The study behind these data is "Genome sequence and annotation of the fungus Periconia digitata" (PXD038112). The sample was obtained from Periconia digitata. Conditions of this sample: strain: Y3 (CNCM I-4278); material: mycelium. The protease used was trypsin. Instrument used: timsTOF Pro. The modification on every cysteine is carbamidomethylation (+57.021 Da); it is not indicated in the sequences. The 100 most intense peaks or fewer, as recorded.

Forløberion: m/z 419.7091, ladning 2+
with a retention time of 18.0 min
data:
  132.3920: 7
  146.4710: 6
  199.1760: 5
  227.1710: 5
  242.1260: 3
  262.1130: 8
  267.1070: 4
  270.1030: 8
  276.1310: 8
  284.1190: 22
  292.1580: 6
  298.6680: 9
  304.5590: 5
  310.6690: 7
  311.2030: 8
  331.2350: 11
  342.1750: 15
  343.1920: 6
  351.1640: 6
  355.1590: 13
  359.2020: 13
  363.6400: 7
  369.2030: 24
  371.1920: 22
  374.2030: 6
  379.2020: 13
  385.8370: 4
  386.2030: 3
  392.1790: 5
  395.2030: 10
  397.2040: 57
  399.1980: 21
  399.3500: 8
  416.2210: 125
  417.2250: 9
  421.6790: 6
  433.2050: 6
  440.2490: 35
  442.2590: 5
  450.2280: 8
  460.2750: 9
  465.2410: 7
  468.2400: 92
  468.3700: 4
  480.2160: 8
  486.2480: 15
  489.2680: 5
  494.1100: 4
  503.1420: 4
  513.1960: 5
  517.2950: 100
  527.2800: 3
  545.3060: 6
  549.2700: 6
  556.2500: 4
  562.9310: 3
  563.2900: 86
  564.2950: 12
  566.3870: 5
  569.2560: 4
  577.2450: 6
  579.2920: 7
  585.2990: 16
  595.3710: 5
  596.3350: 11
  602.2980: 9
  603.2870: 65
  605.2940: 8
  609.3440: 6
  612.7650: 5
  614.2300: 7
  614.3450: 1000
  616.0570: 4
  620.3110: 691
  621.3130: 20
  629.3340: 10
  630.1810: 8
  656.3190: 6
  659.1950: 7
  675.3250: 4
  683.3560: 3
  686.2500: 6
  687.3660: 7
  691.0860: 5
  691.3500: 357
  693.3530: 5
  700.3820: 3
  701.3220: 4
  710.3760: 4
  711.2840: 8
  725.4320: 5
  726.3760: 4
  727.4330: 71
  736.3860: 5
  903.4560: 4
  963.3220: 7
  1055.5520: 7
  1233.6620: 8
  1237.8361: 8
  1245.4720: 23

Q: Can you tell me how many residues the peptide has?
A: 8 residues long.

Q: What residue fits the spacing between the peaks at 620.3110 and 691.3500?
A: With a residue mass of 71.0371, alanine (A) matches the gap of 71.0390.

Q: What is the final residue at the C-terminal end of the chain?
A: Arginine, R.

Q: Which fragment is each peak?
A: 276.13 b3 | 342.18 y3-NH3 | 359.20 y3 | 399.20 y4-NH3 | 416.22 y4 | 417.23 y4 13C | 480.22 b5 | 563.29 y5 | 564.30 y5 13C | 602.30 y6-H2O | 603.29 y6-NH3 | 620.31 y6 | 621.31 y6 13C | 691.35 y7

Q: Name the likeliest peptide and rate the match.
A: FAGFGPSR [99%]